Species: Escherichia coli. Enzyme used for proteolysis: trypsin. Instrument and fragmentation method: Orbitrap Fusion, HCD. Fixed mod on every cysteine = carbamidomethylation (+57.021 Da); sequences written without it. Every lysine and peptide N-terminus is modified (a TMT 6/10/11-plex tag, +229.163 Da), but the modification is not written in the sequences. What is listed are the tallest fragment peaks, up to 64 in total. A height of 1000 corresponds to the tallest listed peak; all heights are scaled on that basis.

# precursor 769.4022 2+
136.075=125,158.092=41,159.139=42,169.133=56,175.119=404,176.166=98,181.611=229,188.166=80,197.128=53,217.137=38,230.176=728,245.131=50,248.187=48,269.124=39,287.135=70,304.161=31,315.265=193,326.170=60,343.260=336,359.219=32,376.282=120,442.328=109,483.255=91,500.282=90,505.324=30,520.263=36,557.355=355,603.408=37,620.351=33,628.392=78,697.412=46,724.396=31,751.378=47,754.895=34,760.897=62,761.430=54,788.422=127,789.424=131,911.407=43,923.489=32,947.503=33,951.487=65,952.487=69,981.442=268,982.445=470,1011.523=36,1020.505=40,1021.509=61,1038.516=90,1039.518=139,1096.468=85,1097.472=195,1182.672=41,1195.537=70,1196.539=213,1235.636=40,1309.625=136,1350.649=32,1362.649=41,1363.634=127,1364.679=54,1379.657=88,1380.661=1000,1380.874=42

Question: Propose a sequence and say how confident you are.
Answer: LVDACYSPVER - very high, 99%

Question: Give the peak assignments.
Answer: 136.075 = imm. Y | 158.092 = y1-NH3 | 175.119 = y1 | 287.135 = y2-NH3 | 304.161 = y2 | 315.265 = a1 | 326.170 = int(PVE) | 343.260 = b1 | 442.328 = b2 | 483.255 = y4-NH3 | 500.282 = y4 | 557.355 = b3 | 628.392 = b4 | 760.897 = prec-NH3++ | 788.422 = b5 | 923.489 = a6 | 951.487 = b6 | 952.487 = b6 iso1 | 981.442 = y8 | 1020.505 = b7-H2O | 1038.516 = b7 | 1096.468 = y9 | 1195.537 = y10

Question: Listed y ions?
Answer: y1, y2, y4, y8, y9 and y10.

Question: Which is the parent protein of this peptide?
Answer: DNA-directed RNA polymerase subunit alpha (rpoA, P0A7Z6), residues 172 to 182.